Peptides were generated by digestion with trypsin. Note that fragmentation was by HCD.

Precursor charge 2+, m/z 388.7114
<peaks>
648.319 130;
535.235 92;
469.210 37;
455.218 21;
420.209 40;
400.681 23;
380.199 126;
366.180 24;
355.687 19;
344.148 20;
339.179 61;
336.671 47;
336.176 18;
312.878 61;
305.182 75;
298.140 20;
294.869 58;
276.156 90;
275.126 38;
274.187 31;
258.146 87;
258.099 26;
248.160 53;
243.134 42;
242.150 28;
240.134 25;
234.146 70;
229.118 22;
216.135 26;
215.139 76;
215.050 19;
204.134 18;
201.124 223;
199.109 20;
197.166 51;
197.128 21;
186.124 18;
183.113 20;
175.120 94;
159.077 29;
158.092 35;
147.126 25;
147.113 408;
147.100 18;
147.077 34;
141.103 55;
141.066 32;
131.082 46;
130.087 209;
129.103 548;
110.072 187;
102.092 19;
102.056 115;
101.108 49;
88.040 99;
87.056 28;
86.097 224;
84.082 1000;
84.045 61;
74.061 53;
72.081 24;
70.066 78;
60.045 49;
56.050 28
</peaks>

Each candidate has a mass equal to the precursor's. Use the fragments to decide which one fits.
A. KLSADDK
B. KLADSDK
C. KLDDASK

Option: C; peptide: KLDDASK.

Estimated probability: 0.99
Fragment assignments: imm S 60.045, imm K-NH3 84.082, imm L/I 86.097, imm D 88.040, a1 101.108, y1-H2O 129.103, y1-NH3 130.087, y1 147.113, y2-H2O 216.135, y2 234.146, y3 305.182, int. LDD 344.148, precursor-NH3++ 380.199, y4 420.209, b4-NH3 455.218, y5 535.235, y6 648.319